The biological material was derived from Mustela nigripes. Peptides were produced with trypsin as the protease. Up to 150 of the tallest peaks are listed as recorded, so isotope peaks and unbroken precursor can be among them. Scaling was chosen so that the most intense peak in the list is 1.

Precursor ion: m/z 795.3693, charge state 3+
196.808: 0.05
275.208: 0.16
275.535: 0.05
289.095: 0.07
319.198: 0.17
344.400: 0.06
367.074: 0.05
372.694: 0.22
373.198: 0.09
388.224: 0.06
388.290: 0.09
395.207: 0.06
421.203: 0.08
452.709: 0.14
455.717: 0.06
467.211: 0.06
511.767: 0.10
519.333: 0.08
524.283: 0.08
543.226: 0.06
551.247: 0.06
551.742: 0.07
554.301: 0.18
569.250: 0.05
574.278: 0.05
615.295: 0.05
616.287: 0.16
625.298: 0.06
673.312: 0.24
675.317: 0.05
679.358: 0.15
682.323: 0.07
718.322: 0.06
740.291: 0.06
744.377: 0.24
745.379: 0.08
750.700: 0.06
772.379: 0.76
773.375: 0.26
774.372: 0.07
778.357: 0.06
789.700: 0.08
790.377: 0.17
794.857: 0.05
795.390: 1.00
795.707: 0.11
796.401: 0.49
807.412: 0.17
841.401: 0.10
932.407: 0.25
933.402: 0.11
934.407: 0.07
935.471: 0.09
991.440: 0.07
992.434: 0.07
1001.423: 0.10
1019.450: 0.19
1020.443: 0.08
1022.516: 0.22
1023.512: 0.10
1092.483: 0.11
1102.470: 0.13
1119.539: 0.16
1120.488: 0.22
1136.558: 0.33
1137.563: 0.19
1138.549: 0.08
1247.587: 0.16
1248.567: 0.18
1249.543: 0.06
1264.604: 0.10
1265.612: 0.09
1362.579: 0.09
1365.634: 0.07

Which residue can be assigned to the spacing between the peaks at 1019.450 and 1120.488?
The observed gap, 101.038, agrees with the residue mass of threonine (T), 101.048.

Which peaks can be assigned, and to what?
772.379 -> b_7; 1136.558 -> y_9; 932.407 -> b_8; 673.312 -> b_6; 744.377 -> a_7; 1022.516 -> y_8; 1120.488 -> b_10; 1137.563 -> y_9 13C; 1019.450 -> b_9; 1248.567 -> b_11; 807.412 -> y_6; 275.208 -> y_2; 1247.587 -> y_10-NH3; 1119.539 -> y_9-NH3; 616.287 -> b_5; 679.358 -> y_5; 1102.470 -> b_10-H2O; 933.402 -> b_8 13C; 1264.604 -> y_10; 511.767 -> y_8(2+); 1001.423 -> b_9-H2O; 1023.512 -> y_8 13C; 935.471 -> y_7; 388.290 -> y_3; 1265.612 -> y_10 13C; 1362.579 -> b_12; 519.333 -> y_4; 789.700 -> p-NH3(3+); 745.379 -> a_7 13C; 934.407 -> b_8 13C2; 551.742 -> b_10-H2O(2+); 289.095 -> internal-QC[+57.0215]; 991.440 -> a_9; 1365.634 -> y_11

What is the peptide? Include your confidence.
C[+57.0215]LRGEGVC[+57.0215]STQNSQQC[+57.0215]MLKK
Confidence: 0.99

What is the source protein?
Acrosomal protein SP-10 isoform X1 (ACRV1, A0A8U0NSS9, Mustela putorius), residues 252 to 271.

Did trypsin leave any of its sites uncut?
n = 2; after R3 and K19.